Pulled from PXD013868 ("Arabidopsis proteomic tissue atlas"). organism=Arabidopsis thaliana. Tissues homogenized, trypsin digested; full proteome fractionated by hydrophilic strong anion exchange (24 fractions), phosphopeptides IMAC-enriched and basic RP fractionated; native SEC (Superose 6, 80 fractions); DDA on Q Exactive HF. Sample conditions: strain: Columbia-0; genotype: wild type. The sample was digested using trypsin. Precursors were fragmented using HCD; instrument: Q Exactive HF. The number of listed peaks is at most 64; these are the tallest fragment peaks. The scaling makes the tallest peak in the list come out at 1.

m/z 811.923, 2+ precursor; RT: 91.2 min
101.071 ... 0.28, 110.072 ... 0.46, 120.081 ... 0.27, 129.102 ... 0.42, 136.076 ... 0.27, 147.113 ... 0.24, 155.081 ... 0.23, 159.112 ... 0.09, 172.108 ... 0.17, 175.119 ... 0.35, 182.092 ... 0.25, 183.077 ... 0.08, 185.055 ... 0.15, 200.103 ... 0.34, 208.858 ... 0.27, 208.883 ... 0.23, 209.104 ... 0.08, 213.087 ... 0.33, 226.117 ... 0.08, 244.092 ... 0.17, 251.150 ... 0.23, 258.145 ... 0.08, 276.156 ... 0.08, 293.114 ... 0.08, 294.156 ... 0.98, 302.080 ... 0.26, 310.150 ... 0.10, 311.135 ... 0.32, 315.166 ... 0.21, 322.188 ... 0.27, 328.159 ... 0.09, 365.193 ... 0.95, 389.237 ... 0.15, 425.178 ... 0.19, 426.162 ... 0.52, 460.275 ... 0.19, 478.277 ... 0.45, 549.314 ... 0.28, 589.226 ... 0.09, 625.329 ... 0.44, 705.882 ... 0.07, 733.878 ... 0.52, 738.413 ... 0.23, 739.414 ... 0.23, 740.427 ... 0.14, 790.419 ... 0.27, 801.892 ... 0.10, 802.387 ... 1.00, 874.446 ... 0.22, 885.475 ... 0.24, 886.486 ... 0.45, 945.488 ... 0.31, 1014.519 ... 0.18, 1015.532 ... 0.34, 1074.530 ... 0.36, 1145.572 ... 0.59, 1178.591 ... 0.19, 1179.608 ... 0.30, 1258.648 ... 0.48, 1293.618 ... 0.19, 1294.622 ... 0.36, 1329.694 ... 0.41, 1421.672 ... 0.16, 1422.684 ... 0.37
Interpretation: [Carbamyl]-IHALAEAGDIEALEK (0.90)
Intensity explained: 41%
Cleavages seen: 11 of 14
Neutral mass: 1621.831 Da
Assigned peaks:
* 110.072 = H immonium
* 129.102 = a1
* 147.113 = y1
* 244.092 = int(AGD)
* 258.145 = y2-H2O
* 276.156 = y2
* 294.156 = b2
* 322.188 = int(HAL)
* 365.193 = b3
* 389.237 = y3
* 460.275 = y4
* 478.277 = b4
* 549.314 = b5
* 733.878 = y14++
* 874.446 = y8
* 945.488 = y9
* 1074.530 = y10
* 1145.572 = y11
* 1258.648 = y12
* 1329.694 = y13